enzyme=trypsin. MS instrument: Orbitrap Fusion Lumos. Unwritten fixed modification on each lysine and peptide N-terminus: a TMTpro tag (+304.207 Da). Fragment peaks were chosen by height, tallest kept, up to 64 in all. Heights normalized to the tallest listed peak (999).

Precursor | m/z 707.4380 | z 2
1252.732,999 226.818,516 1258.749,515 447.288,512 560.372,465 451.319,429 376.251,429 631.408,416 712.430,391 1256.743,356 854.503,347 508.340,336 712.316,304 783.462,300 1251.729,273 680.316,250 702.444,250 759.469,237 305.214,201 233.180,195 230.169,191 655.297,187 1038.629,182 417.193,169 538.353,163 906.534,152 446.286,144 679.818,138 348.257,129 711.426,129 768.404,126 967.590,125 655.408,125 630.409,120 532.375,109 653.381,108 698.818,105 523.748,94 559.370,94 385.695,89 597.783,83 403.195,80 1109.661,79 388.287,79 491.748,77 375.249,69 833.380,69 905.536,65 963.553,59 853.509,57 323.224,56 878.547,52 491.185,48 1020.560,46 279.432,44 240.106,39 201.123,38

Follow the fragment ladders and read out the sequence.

Charge 2+ and m/z 707.4380 put the neutral mass of the precursor at 1412.861 Da.

Starting from water plus a proton (19.018), the y series reads from the C-terminus:
y1 451.319: +432.301 = K(+304.21)
y2 508.340: +57.021 = G
y3 655.408: +147.068 = F
y4 712.430: +57.022 = G
y5 783.462: +71.032 = A
y6 854.503: +71.041 = A
y7 967.590: +113.087 = L/I
y8 1038.629: +71.039 = A
Interval from the last y ion to the full peptide (MH+): 375.24 = A with the terminal +304.21

Take a proton (1.007) as the start and read the b series from the N-terminus:
b1 376.251: +375.244 = A with the terminal +304.21
b2 447.288: +71.037 = A
b3 560.372: +113.084 = L/I
b4 631.408: +71.036 = A
b5 702.444: +71.036 = A
b6 759.469: +57.025 = G
b7 906.534: +147.065 = F
b8 963.553: +57.019 = G
Step from the final b ion to the whole peptide (MH+ - H2O): 432.31 = K(+304.21)

Peptide match AALAAGFGK; calc. mass 1412.864 Da. The ladders do not distinguish L from I.

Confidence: very high
Peak identities:
y1 451.319
y2 508.340
y3 655.408
y4 712.430
y5 783.462
y6 854.503
y7 967.590
y8 1038.629
b1 376.251
b2 447.288
b3 560.372
b4 631.408
b5 702.444
b6 759.469
b7 906.534
b8 963.553
a1 348.257
a3 532.375
whole tag 305.214